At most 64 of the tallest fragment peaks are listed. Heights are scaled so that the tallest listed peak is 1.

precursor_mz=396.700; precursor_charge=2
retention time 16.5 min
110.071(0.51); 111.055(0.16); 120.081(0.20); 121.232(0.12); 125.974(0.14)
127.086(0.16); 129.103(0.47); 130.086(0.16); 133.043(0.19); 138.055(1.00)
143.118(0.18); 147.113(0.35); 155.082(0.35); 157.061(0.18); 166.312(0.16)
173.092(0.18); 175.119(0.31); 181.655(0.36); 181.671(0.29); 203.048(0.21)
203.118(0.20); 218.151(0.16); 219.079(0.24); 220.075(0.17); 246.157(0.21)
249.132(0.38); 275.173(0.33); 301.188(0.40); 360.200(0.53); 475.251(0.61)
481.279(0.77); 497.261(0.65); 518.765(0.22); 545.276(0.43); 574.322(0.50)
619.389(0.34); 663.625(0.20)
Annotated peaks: 147.113 y1, 218.151 y2, 275.173 y3, 475.251 y5, 574.322 y6, 219.079 b2, 129.103 y1-H2O, 130.086 y1-NH3, 155.082 b2-CH4SO
Candidate peptides:
#1 AM(ox)VAEGAK | near certain
Modified residues: oxidation on M2
Elemental formula: C32H57N9O12S
Intensity explained: 26%
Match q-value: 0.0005
Source protein: 3-alpha-(or 20-beta)-hydroxysteroid dehydrogenase (fabG3, P9WGT1)
Taxon: Mycobacterium tuberculosis
Measured neutral mass: 791.385 Da
Order not shown by the fragments: A1-M2, A4-E5

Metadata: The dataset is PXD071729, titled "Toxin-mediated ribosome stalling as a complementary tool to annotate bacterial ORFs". The biological material was derived from Mycobacterium tuberculosis H37Rv. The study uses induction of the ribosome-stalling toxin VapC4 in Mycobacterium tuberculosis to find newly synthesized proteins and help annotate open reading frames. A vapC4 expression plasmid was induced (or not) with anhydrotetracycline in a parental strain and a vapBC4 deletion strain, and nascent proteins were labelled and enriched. Proteolysis was carried out with trypsin. Mass spectrometer: Orbitrap Eclipse.